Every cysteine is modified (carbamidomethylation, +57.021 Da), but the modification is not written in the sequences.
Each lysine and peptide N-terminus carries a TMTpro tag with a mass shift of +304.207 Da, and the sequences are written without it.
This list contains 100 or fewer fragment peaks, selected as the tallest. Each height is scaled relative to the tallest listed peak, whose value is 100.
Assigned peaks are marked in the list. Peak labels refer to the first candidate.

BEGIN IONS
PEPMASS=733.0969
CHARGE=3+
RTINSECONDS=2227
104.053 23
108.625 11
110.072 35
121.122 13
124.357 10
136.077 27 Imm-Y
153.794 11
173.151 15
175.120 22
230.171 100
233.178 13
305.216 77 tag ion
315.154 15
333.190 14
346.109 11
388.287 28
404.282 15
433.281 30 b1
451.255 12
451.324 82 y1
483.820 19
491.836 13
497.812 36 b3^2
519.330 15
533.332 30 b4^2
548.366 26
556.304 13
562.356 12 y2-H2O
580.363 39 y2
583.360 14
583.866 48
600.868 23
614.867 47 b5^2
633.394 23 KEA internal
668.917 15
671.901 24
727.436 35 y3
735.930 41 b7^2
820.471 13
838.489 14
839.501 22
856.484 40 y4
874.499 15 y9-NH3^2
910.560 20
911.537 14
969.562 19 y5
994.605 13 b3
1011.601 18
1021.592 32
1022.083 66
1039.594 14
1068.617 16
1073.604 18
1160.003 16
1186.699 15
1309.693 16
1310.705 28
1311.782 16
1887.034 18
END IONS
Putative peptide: QKEAYLEFEK
Probability: 99%
Close rivals: none close
Calculated mass: 2196.2612 Da; From protein: PH and SEC7 domain-containing protein 1 (Psd, Q5DTT2); Location: 940-949; Species: Mus musculus; Precursor neutral mass: 2196.269 Da; Order taken from the database: K2-E3

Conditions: Sample from Mus musculus. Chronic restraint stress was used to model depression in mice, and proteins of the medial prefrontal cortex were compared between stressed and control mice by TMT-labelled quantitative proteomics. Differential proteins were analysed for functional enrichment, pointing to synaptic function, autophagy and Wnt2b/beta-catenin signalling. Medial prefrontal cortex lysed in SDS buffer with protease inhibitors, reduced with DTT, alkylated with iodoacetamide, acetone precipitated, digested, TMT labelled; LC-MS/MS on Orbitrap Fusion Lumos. Experimental condition: material: medial prefrontal cortex. The protease used was trypsin. These spectra were measured on Orbitrap Fusion Lumos.